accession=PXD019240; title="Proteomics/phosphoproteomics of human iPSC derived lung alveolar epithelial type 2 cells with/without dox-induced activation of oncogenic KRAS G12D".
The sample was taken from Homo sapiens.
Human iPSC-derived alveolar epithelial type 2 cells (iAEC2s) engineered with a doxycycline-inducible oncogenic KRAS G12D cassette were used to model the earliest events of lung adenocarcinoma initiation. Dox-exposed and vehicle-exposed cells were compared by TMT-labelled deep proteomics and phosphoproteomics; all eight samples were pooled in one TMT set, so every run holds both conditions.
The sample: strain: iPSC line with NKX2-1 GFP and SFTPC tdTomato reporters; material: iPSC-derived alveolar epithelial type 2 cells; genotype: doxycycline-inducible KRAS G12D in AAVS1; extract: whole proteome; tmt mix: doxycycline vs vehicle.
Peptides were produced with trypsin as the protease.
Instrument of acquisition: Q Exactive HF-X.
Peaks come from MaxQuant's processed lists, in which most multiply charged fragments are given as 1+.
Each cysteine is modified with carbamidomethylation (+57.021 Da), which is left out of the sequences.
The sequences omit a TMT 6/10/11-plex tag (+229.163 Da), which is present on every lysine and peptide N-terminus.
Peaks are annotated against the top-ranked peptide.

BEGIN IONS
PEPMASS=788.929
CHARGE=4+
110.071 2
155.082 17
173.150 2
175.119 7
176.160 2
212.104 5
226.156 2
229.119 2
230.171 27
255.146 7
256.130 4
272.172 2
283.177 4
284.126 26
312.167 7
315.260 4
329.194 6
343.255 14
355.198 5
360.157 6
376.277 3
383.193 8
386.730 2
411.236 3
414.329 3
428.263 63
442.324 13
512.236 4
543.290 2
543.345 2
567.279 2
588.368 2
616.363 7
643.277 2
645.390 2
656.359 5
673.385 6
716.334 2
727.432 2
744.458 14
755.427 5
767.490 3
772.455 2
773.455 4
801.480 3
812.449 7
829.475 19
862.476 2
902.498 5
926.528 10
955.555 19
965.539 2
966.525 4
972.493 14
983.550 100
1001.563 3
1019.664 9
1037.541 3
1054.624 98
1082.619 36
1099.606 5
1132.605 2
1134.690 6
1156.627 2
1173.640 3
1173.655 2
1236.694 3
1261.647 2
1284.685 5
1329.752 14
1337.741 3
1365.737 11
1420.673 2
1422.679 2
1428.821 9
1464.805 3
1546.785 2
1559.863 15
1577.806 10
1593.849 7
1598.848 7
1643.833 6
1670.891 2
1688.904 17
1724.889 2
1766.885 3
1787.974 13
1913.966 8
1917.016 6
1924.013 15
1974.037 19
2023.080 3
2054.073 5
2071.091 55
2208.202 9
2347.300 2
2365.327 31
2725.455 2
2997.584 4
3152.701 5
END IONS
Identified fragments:
* 155.082 = int(GP)
* 175.119 = y1
* 212.104 = int(GPG)
* 229.119 = int(EV)
* 230.171 = intact tag
* 255.146 = y2-17
* 272.172 = y2
* 284.126 = int(PGE)
* 312.167 = y3-17
* 329.194 = y3
* 360.157 = int(PFD)
* 383.193 = int(VPGE)
* 386.730 = b5^2
* 411.236 = y4-17
* 428.263 = y4
* 512.236 = int(PGEVE)
* 543.290 = y5
* 543.345 = int(KGQ)
* 588.368 = a3
* 616.363 = b3
* 643.277 = int(PGEVEM)
* 645.390 = a4
* 656.359 = b4-17
* 673.385 = b4
* 744.458 = a5
* 755.427 = b5-17
* 772.455 = b5
* 801.480 = a6
* 812.449 = b6-17
* 829.475 = b6
* 926.528 = b7
* 955.555 = a8
* 965.539 = b8-18
* 966.525 = b8-17
* 972.493 = y9
* 983.550 = b8
* 1054.624 = a9
* 1082.619 = b9
* 1236.694 = b11
* 1329.752 = y10
* 1337.741 = a12
* 1365.737 = b12
* 1428.821 = y11
* 1464.805 = b13
* 1559.863 = y12
* 1593.849 = b14
* 1670.891 = y13-18
* 1688.904 = y13
* 1724.889 = b15
* 1787.974 = y14
* 1917.016 = y15
* 1974.037 = y16
* 2054.073 = y17-17
* 2071.091 = y17
* 2725.455 = b22
* 3152.701 = precursor
Match: RTEGVGPGVPGEVEMVKGQPFDVGPR (99%)
Organism: Homo sapiens; Observed mass: 3151.687 Da; Order taken from the database: R1-E3, G18-F21